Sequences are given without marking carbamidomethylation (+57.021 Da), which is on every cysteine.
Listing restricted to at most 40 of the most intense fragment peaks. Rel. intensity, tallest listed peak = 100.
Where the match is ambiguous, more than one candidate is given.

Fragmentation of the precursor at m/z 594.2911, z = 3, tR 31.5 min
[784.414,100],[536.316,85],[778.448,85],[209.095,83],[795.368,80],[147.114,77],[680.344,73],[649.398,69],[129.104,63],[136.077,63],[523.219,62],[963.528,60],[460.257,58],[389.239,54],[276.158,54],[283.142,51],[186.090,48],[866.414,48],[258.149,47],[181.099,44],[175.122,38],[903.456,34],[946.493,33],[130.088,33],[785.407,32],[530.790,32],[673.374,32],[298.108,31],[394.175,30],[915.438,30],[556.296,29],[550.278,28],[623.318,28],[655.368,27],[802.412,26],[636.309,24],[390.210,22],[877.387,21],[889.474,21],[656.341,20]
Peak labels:
m/z 175.122: y1 +R
m/z 460.257: y4 +AVD
m/z 623.318: y5 +Y
m/z 680.344: y6 +G
m/z 795.368: y7 +D
m/z 866.414: y8 +A
m/z 556.296: b6
m/z 655.368: b7 +V
m/z 784.414: b8 +E
m/z 915.438: b9 +M
m/z 136.077: Y immonium
Possible peptides: {"KPGAAMVEMADGYAVDR": 0.99}
Elemental formula: C75H121N21O25S2 | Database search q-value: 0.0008 | Species: Homo sapiens | Precursor neutral mass: 1779.851 Da

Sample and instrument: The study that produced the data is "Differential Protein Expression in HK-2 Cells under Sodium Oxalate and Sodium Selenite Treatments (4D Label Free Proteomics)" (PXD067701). Source organism: Homo sapiens. The sample: strain: HK-2; material: cells; treatment: sodium oxalate. Digestion protease: trypsin. Run on Q Exactive, fragmented with HCD.